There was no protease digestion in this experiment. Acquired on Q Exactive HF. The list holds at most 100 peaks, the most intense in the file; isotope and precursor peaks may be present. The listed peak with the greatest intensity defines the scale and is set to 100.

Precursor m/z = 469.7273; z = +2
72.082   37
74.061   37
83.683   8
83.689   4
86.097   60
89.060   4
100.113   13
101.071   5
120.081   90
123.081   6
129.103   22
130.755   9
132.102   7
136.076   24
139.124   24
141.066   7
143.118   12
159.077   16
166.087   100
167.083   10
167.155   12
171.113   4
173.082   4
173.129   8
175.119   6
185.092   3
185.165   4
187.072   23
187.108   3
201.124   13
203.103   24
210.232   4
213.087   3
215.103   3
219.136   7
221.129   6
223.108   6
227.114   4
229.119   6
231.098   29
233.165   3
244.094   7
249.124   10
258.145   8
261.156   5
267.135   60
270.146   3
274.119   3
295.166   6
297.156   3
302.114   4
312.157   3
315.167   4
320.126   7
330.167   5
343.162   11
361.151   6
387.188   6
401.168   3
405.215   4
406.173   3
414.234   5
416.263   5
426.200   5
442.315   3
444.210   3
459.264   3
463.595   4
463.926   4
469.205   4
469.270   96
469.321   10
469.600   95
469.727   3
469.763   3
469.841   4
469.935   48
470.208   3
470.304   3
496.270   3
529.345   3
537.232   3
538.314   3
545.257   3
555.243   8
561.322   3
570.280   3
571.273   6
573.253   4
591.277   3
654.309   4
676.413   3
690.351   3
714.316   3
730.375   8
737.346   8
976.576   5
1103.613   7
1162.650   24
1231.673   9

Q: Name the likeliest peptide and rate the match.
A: TEVGEGVTF
ID confidence: 99%

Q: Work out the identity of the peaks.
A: 166.09 is y1 +F, 267.14 is y2 +T, 231.10 is b2 +TE, 330.17 is b3 +V, 387.19 is b4 +G, 573.25 is b6 +EG, 249.12 is y2-H2O, 405.22 is y4-H2O, 591.28 is y6-H2O, 690.35 is y7-H2O, 213.09 is b2-H2O, 312.16 is b3-H2O, 555.24 is b6-H2O, 654.31 is b7-H2O, 74.06 is a1, 203.10 is a2, 545.26 is a6, 469.73 is prec²⁺, 159.08 is internal GE-CO, 173.13 is internal VT-CO, 187.07 is internal GE, 201.12 is internal VT, 229.12 is internal EV, 244.09 is internal GEG, 258.15 is internal GVT, 343.16 is internal VGEG, 72.08 is V immonium, 120.08 is F immonium

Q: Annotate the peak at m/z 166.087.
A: That peak, m/z 166.087, is y1: the last residue (F), charge 1+.

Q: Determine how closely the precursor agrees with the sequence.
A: The theoretical value, m/z 469.7269, yields a relative error of +0.8 ppm.